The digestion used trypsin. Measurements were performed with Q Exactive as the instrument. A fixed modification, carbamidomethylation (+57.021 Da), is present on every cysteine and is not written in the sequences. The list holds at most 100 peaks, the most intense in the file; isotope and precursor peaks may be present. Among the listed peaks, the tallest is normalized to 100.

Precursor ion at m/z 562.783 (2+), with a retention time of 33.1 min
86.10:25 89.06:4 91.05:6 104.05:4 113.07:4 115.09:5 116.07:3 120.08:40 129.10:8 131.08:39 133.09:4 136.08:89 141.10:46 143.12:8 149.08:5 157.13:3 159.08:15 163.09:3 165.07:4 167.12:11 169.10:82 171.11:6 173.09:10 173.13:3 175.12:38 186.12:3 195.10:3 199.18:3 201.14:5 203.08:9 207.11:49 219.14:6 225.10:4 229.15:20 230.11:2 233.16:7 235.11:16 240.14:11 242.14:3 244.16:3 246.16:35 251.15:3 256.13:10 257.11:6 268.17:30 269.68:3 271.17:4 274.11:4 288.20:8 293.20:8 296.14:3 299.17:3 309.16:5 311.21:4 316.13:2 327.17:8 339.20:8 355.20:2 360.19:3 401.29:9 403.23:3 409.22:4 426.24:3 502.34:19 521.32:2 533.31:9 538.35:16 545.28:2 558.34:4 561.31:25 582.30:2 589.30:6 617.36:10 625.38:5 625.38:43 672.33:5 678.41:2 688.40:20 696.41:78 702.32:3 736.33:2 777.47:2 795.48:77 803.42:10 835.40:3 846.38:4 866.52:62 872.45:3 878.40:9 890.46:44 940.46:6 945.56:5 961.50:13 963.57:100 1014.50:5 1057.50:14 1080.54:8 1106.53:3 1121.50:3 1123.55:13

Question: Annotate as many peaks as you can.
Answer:
86.10,imm(L/I)
136.08,imm(Y)
175.12,y1
207.11,a2
235.11,b2
288.20,y2
401.29,y3
502.34,y4
617.36,y5
688.40,y6
803.42,y7
872.45,y8-H2O
890.46,y8
961.50,y9

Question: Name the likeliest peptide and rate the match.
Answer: YASDADTLLR
Confidence: 0.99
Apparently also in the isolation window: SAPAVASHLLR (2+), giving b2 159.08, b3 256.13, b4 327.17, b5 426.24, y4 538.35, y5 625.38, y6 696.41, y7 795.48, y8 866.52, y9 963.57